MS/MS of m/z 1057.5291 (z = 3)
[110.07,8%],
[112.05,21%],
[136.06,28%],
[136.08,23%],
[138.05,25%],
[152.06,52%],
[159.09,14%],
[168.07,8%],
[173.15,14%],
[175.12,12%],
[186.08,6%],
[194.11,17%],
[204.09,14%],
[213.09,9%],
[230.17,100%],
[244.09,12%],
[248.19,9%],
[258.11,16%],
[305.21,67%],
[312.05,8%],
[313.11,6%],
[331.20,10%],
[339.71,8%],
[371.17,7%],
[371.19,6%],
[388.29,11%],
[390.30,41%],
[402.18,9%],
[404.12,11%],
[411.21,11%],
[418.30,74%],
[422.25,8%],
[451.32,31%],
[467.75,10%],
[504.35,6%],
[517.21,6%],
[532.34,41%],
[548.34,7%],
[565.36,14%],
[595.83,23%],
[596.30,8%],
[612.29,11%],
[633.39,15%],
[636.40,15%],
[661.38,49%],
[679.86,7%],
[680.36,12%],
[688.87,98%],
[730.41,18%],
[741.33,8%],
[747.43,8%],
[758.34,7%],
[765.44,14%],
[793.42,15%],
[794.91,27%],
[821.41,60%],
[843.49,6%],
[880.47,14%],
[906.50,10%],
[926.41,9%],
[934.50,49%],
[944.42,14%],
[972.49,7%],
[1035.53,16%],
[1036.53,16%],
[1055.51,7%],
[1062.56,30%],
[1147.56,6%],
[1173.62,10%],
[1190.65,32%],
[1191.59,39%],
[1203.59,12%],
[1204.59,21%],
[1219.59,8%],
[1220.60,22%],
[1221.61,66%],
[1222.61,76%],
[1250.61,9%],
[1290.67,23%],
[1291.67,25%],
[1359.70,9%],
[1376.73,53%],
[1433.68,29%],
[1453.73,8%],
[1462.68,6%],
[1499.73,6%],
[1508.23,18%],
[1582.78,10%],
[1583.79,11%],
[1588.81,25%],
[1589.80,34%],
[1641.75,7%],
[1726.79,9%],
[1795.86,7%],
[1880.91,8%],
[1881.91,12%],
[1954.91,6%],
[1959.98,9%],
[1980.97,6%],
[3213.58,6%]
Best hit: [TMTpro]-LNEC[Carbamidomethyl]LQEVYEPDWPGRDEANK[TMTpro] - almost certain, 99%
Error: +0.6 ppm | Matched intensity: 57% | Bond coverage: 17 of 20 | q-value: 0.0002 | From protein: Myc box-dependent-interacting protein 1 (BIN1, O00499) | Residues: 82-102 | Measured neutral mass: 3169.565 Da | Residues whose order the peaks leave open: P11-D12, P14-R16
Fragment matches: 136.08 = imm. Y, 159.09 = imm. W, 213.09 = internal PD, 244.09 = internal NE, 258.11 = internal QE, 305.21 = tag ion, 371.19 = internal LQE, 390.30 = a1, 402.18 = internal C[Carbamidomethyl]LQ, 404.12 = internal NEC[Carbamidomethyl], 418.30 = b1, 451.32 = y1, 504.35 = a2, 517.21 = internal NEC[Carbamidomethyl]L, 532.34 = b2, 548.34 = y2-NH3, 565.36 = y2, 595.83 = y8++, 633.39 = a3, 636.40 = y3, 661.38 = b3, 679.86 = y9-H2O++, 688.87 = y9++, 747.43 = y4-H2O, 765.44 = y4, 793.42 = a4, 794.91 = y11++, 821.41 = b4, 880.47 = y5, 906.50 = a5, 934.50 = b5, 1062.56 = b6, 1173.62 = y8-NH3, 1190.65 = y8, 1191.59 = b7, 1290.67 = b8, 1291.67 = b8 M+1, 1359.70 = y9-NH3, 1376.73 = y9, 1453.73 = b9, 1582.78 = b10, 1583.79 = b10 M+1, 1588.81 = y11, 1589.80 = y11 M+1, 1880.91 = y13, 1881.91 = y13 M+1

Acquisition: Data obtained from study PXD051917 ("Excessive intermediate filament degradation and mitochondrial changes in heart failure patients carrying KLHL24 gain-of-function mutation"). Taxonomy: Homo sapiens. Proteolysis was carried out with trypsin. Fragmentation was carried out by HCD, with Orbitrap Exploris 480 as the instrument.